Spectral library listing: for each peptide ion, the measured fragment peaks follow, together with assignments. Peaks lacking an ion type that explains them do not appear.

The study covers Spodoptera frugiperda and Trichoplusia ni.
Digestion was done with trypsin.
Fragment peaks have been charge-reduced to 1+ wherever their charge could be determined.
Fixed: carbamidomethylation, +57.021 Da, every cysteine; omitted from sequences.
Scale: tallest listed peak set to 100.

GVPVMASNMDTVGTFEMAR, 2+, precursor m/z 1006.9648
ion 120.081: 5 immonium F
ion 129.102: 20 a2
ion 157.097: 5 b2
ion 169.134: 98 int VP-CO
ion 175.119: 21 y1
ion 197.129: 100 int VP
ion 203.085: 6 int MA
ion 246.156: 8 y2
ion 254.150: 28 b3
ion 325.224: 6 a4
ion 328.169: 43 int PVM
ion 353.219: 7 b4
ion 377.197: 16 y3
ion 399.206: 19 int PVMA
ion 486.236: 8 int PVMAS
ion 506.241: 8 y4
ion 653.310: 15 y5
ion 754.353: 8 y6
ion 811.376: 57 y7
ion 910.445: 20 y8
ion 1011.492: 50 y9
ion 1108.503: 5 y10-H2O
ion 1126.519: 41 y10
ion 1371.603: 24 y12
ion 1440.622: 5 y13-H2O
ion 1458.634: 51 y13
ion 1529.671: 43 y14
ion 1642.699: 5 y15-H2O
ion 1660.711: 29 y15
Confidence: almost certain, 99%

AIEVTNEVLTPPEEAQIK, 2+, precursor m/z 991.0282
ion 147.113: 4 y1
ion 157.134: 23 a2
ion 183.113: 4 int VT-H2O
ion 185.129: 32 b2
ion 200.103: 3 int AQ
ion 201.123: 7 int VT
ion 216.098: 8 int TN
ion 229.118: 5 int EV
ion 243.134: 4 int IE
ion 244.093: 7 int NE
ion 260.197: 5 y2
ion 286.176: 3 a3
ion 296.157: 3 b3-H2O
ion 312.155: 7 int EVT-H2O
ion 314.171: 37 b3
ion 324.154: 8 int PPE
ion 330.166: 3 int EVT
ion 342.202: 3 int IEV
ion 343.161: 8 int NEV
ion 345.140: 12 int TNE
ion 371.229: 3 y3-NH3
ion 385.245: 4 a4
ion 388.256: 5 y3
ion 413.240: 8 b4
ion 427.182: 6 int PEEA
ion 444.209: 12 int EVTN
ion 453.197: 12 int PPEE
ion 459.292: 13 y4
ion 496.276: 3 b5-H2O
ion 514.288: 5 b5
ion 524.235: 11 int PPEEA
ion 555.238: 8 int PEEAQ
ion 588.336: 7 y5
ion 611.304: 5 b6-NH3
ion 628.334: 2 b6
ion 652.293: 20 int PPEEAQ
ion 740.345: 6 b7-NH3
ion 757.372: 9 b7
ion 814.429: 10 y7
ion 839.416: 3 b8-NH3
ion 856.440: 3 b8
ion 893.467: 8 y8-H2O
ion 911.483: 100 y8
ion 1012.530: 20 y9
ion 1125.615: 14 y10
ion 1224.683: 8 y11
Confidence: almost certain, 99%

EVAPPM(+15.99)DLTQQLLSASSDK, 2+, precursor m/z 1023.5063
ion 129.102: 12 y1-H2O
ion 130.086: 7 y1-NH3
ion 141.102: 10 int AP-CO
ion 147.113: 15 y1
ion 169.097: 6 int AP
ion 201.123: 11 a2
ion 229.118: 9 b2
ion 262.139: 8 y2
ion 282.145: 5 b3-H2O
ion 342.149: 6 int PPM(+15.99)
ion 349.171: 11 y3
ion 436.204: 17 y4
ion 457.175: 11 int PPM(+15.99)D
ion 507.241: 10 y5
ion 570.256: 6 int PPM(+15.99)DL
ion 594.271: 27 y6
ion 707.357: 13 y7
ion 820.440: 9 y8
ion 948.499: 4 y9
ion 1059.535: 7 y10-NH3
ion 1076.553: 6 y10
ion 1177.608: 13 y11
ion 1290.688: 8 y12
ion 1405.716: 6 y13
ion 1488.745: 3 y14-CH4SO
ion 1585.803: 19 y15-CH4SO
ion 1649.805: 22 y15
ion 1682.858: 100 y16-CH4SO
ion 1729.841: 7 y16-NH3
ion 1746.855: 80 y16
Confidence: almost certain, 99%

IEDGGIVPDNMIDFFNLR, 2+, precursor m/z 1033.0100
ion 120.081: 8 immonium F
ion 143.117: 2 int GI-CO
ion 171.113: 4 int GI
ion 175.119: 14 y1
ion 197.128: 2 int VP
ion 213.087: 2 int PD
ion 215.139: 5 a2
ion 228.134: 2 int NL
ion 230.077: 8 int DN
ion 243.134: 7 b2
ion 270.181: 2 int GIV
ion 288.202: 4 y2
ion 327.131: 2 int PDN
ion 343.162: 13 int DGGI
ion 426.199: 14 int VPDN
ion 444.210: 7 a5
ion 454.194: 12 b5-H2O
ion 458.172: 2 int PDNM
ion 472.204: 8 b5
ion 549.314: 2 y4
ion 696.382: 29 y5
ion 811.410: 5 y6
ion 924.491: 5 y7
ion 1055.542: 2 y8
ion 1169.576: 17 y9
ion 1381.656: 100 y11
ion 1480.732: 15 y12
Confidence: almost certain, 99%